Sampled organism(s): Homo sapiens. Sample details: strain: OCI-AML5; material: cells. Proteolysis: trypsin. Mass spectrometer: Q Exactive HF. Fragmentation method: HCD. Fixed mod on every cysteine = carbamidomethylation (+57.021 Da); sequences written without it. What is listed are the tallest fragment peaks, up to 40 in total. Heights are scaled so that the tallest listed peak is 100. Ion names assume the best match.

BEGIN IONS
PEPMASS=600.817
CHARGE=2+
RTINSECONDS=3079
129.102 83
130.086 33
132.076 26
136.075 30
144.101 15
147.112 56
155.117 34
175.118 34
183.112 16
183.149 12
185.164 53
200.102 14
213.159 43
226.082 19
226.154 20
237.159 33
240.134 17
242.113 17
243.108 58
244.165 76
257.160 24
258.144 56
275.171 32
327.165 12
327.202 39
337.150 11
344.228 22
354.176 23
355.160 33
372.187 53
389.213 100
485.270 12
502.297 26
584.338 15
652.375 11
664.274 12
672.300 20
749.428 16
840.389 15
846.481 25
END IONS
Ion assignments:
147.11  y1 +K
244.17  y2 +P
672.30  b6
129.10  y1-H2O
130.09  y1-NH3
226.15  y2-H2O
237.16  b2-NH3
840.39  b8-H2O
Rank 1: [+26.0157]-VKGDMDVSVPK
Confidence: 0.35
Other possibilities: something else [0.65]
Neutral mass: 1199.619 Da